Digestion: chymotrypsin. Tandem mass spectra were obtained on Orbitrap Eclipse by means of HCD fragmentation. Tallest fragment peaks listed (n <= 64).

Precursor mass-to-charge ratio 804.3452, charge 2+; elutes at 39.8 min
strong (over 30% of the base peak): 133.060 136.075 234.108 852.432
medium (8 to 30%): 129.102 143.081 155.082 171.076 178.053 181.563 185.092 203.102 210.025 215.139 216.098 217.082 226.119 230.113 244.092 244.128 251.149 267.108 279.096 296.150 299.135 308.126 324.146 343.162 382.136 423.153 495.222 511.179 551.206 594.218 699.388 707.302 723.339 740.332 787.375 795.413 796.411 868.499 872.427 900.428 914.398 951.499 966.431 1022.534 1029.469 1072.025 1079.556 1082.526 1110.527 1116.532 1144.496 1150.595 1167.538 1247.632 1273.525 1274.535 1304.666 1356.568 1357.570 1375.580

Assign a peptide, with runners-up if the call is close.
SGYDQVLHEDETTN [near certain, 99%]

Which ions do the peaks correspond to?
133.060  y1
136.075  imm(Y)
216.098  y2-18
217.082  y2-17
234.108  y2
308.126  b3
343.162  DQV internal
382.136  HED internal
423.153  b4
495.222  LHED internal
511.179  HEDE internal
551.206  b5
872.427  a8
900.428  b8
1029.469  b9
1144.496  b10
1167.538  y10-18
1273.525  b11
1274.535  b11 M+1
1356.568  b12-18
1357.570  b12-17

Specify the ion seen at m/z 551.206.
The signal at m/z 551.206 corresponds to b5, namely the first 5 residues (SGYDQ), charge 1+.

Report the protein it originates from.
Guanine nucleotide-binding protein G(o) subunit alpha (GNAO1, P09471), residues 229 to 242.

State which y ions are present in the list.
y1 and y2.

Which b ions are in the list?
b3, b4, b5, b8, b9, b10 and b11.